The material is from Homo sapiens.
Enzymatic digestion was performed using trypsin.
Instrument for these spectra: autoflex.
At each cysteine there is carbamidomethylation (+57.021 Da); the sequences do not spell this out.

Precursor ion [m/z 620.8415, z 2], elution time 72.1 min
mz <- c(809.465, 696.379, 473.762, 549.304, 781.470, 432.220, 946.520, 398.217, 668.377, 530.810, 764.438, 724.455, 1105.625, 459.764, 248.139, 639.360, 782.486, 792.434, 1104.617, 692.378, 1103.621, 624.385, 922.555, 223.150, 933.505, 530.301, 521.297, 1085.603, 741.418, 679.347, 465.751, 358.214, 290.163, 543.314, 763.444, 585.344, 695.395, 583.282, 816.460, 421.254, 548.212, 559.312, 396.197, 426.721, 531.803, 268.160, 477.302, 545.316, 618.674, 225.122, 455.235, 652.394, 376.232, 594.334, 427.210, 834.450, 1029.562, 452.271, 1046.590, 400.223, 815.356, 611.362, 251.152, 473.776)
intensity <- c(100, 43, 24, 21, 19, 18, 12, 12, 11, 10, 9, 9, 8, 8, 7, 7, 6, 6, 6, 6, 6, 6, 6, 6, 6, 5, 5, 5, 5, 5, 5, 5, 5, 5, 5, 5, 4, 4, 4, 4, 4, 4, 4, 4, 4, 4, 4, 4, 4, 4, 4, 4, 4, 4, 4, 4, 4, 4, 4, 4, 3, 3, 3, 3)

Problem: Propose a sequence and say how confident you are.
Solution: {"HGILQFLHIY": "99%"}

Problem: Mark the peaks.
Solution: 290.163 [b(3)-H2O] | 398.217 [int FLH] | 421.254 [b(4)] | 432.220 [y(3)] | 473.762 [b(8)^2] | 521.297 [b(9)-H2O^2] | 530.301 [b(9)^2] | 545.316 [y(4)] | 549.304 [b(5)] | 679.347 [b(6)-NH3] | 692.378 [y(5)] | 696.379 [b(6)] | 781.470 [a(7)] | 792.434 [b(7)-NH3] | 809.465 [b(7)] | 933.505 [y(7)] | 946.520 [b(8)] | 1029.562 [y(8)-NH3] | 1046.590 [y(8)] | 1103.621 [y(9)] | 1104.617 [y(9) M+1] | 1105.625 [y(9) M+2]